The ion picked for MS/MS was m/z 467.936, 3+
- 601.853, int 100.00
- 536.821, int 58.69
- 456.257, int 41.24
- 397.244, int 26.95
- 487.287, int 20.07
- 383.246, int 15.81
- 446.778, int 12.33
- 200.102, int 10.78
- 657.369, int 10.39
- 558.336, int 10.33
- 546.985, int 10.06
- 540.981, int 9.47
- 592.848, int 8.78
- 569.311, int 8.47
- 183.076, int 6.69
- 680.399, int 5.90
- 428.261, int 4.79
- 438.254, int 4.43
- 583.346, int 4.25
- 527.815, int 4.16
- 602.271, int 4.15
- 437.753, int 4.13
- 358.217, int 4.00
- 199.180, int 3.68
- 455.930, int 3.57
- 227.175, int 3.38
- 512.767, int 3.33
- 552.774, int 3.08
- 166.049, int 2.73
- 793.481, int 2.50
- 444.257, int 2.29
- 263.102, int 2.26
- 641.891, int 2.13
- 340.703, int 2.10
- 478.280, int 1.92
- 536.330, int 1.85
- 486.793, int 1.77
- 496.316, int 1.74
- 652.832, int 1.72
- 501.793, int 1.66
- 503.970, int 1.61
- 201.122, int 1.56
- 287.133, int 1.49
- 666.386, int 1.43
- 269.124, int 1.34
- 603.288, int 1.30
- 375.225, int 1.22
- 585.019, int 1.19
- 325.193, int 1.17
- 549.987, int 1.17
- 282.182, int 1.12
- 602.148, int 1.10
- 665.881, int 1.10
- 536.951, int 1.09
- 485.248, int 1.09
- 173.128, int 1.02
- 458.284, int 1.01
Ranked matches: {"AQSLSALLKDVEK": 0.98}
Theoretical neutral mass: 1400.7875 Da; Matched intensity: 35%; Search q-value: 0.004; Order not shown by the fragments: S5-D10, V11-K13
Assigned peaks: 601.853 is y11^2 | 200.102 is b2 | 657.369 is y12-17^2 | 558.336 is y10^2 | 592.848 is y11-18^2 | 183.076 is b2-17 | 444.257 is y12^3 | 501.793 is y9^2 | 287.133 is b3 | 666.386 is y12^2+i | 269.124 is b3-18 | 375.225 is y3 | 665.881 is y12^2

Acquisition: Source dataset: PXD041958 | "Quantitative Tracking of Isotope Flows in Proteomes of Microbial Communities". Sample details: organism: acid mine drainage microbial community; material: biofilm; time: time point 0; setting: laboratory bioreactor, 40 °C, aerobic. The proteins were cleaved with trypsin. Fragmentation: CID; instrument: LTQ Orbitrap Velos.